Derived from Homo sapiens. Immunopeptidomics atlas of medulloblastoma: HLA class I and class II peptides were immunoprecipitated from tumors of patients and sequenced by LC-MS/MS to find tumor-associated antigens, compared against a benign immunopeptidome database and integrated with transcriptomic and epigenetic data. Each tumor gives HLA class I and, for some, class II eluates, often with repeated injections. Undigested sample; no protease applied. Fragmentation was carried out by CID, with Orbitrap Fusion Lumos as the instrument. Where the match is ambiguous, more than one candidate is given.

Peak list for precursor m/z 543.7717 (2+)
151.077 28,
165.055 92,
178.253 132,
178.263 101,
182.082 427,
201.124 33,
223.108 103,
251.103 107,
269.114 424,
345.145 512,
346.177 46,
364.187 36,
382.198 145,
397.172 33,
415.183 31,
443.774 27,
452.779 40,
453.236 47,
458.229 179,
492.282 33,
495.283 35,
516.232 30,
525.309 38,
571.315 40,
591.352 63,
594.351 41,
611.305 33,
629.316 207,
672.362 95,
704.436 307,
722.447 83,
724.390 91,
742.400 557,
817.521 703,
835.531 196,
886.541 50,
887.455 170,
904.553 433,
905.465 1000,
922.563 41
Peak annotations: 182.082 -> y1 | 201.124 -> a2 | 345.145 -> y2 | 397.172 -> b4-18 | 415.183 -> b4 | 458.229 -> y3 | 516.232 -> b5 | 571.315 -> y4 | 611.305 -> b6-18 | 629.316 -> b6 | 672.362 -> y5 | 724.390 -> b7-18 | 742.400 -> b7 | 887.455 -> b8-18 | 905.465 -> b8
Potential peptides:
  EVGETLLYY (secure, 99%)
Molecular formula: C51H75N9O17
Theoretical neutral mass: 1085.5281 Da
Precursor mass error: +0.7 ppm
Share of listed intensity explained: 51%
Backbone bonds with an ion: 5 of 8
Protein's organism: Homo sapiens
Measured neutral mass: 1085.529 Da
Order not shown by the fragments: E1-E4
Probable second peptide in the scan: YSLKVLLSY/2 at m/z 543.32, with 251.103 -> b2 | 269.114 -> y2 | 364.187 -> b3 | 382.198 -> y3 | 492.282 -> b4 | 495.283 -> y4 | 591.352 -> b5 | 594.351 -> y5 | 704.436 -> b6 | 722.447 -> y6 | 817.521 -> b7 | 835.531 -> y7 | 904.553 -> b8 | 922.563 -> y8